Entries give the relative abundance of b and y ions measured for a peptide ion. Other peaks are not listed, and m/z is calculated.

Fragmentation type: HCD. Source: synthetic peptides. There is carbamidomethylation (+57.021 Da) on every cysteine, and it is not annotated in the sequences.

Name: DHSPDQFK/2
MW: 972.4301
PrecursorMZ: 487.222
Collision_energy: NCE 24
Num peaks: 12
147.1128 9 y1
253.0931 100 b2
294.1812 7 y2
340.1252 31 b3
422.2398 11 y3
429.7089 27 y7++
537.2667 4 y4
552.2049 9 b5
634.3195 54 y5
680.2634 8 b6
721.3515 84 y6
827.3318 8 b7

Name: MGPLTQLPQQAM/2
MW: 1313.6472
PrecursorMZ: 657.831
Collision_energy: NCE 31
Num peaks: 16
150.0583 49 y1
189.0692 3 b2
221.0954 37 y2
286.1220 24 b3
349.1540 20 y3
399.2061 15 b4
477.2126 3 y4
500.2537 10 b5
574.2654 100 y5
628.3123 25 b6
687.3494 21 y6
741.3964 66 b7
838.4492 5 b8
966.5077 17 b9
1094.5663 7 b10
1165.6034 5 b11

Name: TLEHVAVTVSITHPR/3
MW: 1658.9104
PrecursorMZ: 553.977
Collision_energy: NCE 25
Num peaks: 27
215.1390 25 b2
255.6428 4 y4++
272.1717 21 y2
312.1848 4 y5++
326.1767 4 b6++
355.7008 38 y6++
405.2350 8 y7++
409.2306 25 y3
426.2347 8 b8++
455.7589 8 y8++
510.2783 100 y4
519.2849 17 b10++
540.8116 8 y10++
580.3090 8 b5
590.3458 8 y11++
623.3624 21 y5
626.3508 4 b12++
651.3461 8 b6
658.8753 29 y12++
694.8802 17 b13++
710.3944 88 y6
723.3966 38 y13++
750.4145 29 b7
809.4628 8 y7
851.4622 25 b8
910.5105 4 y8
950.5306 8 b9

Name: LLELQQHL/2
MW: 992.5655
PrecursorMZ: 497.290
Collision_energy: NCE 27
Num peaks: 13
132.1019 23 y1
227.1754 46 b2
269.1608 21 y2
356.2180 14 b3
397.2194 7 y3
431.7427 3 b7++
440.7480 10 y7++
469.3021 2 b4
525.2780 12 y4
638.3621 32 y5
767.4046 100 y6
862.4781 6 b7
880.4887 29 y7

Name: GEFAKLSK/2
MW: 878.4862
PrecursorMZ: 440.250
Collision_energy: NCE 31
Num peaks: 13
147.1128 25 y1
187.0713 62 b2
234.1448 37 y2
273.6841 5 y5++
334.1397 18 b3
347.2183 99 y6++
405.1768 6 b4
411.7396 6 y7++
475.3239 38 y4
546.3610 80 y5
646.3559 9 b6
693.4294 100 y6
733.3879 4 b7

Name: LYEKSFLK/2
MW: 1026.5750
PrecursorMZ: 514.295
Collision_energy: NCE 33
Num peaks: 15
147.1128 45 y1
260.1969 15 y2
277.1547 23 b2
376.2211 3 y6++
406.1973 5 b3
407.2653 12 y3
457.7527 41 y7++
494.2973 36 y4
534.2922 2 b4
621.3243 3 b5
622.3923 39 y5
751.4349 100 y6
768.3926 17 b6
881.4767 7 b7
914.4982 66 y7

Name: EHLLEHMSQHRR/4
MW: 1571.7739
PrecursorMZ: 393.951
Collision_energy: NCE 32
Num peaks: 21
175.1190 34 y1
234.6431 3 y3++
267.1088 27 b2
298.6724 1 y4++
317.8279 31 y7+++
331.2201 1 y2
342.1884 40 y5++
360.8420 3 y8+++
380.1928 20 b3
398.5367 11 y9+++
407.7087 100 y6++
436.2314 6 y10+++
476.2381 61 y7++
481.9177 3 y11+++
493.2769 9 b4
540.7594 48 y8++
597.3015 30 y9++
622.3195 2 b5
653.8435 5 y10++
683.3696 1 y5
814.4101 1 y6

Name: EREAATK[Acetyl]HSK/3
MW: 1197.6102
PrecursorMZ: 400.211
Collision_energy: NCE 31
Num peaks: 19
147.1128 35 y1
186.1055 16 y3++
208.1004 3 b3++
234.1448 62 y2
243.6190 5 b4++
271.1583 6 y4++
286.1510 14 b2
321.6821 14 y5++
357.2007 20 y6++
371.2037 75 y3
415.1936 65 b3
486.2307 100 b4
526.7596 20 b9++
541.3093 57 y4
557.2678 63 b5
642.3569 49 y5
658.3155 19 b6
713.3940 14 y6
828.4210 27 b7

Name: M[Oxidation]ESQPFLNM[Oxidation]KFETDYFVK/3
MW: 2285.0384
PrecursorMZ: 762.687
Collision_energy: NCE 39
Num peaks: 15
147.1128 92 y1
197.1284 4 y3++
246.1812 56 y2
277.0853 100 b2
364.1173 33 b3
393.2496 35 y3
492.1759 9 b4
556.3130 34 y4
588.8004 5 y9++
671.3399 12 y5
772.3876 20 y6
849.4158 5 y13++
901.4302 17 y7
1048.4985 29 y8
1176.5935 11 y9

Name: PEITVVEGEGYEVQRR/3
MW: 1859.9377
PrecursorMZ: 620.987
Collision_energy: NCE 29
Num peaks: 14
175.1190 4 y1
227.1026 61 b2
340.1867 15 b3
441.2344 5 b4
454.2408 8 y7++
540.3028 3 b5
547.2729 18 y9++
558.3470 2 y4
611.7942 16 y10++
661.3284 46 y11++
710.8626 34 y12++
761.3864 96 y13++
817.9285 100 y14++
882.4498 42 y15++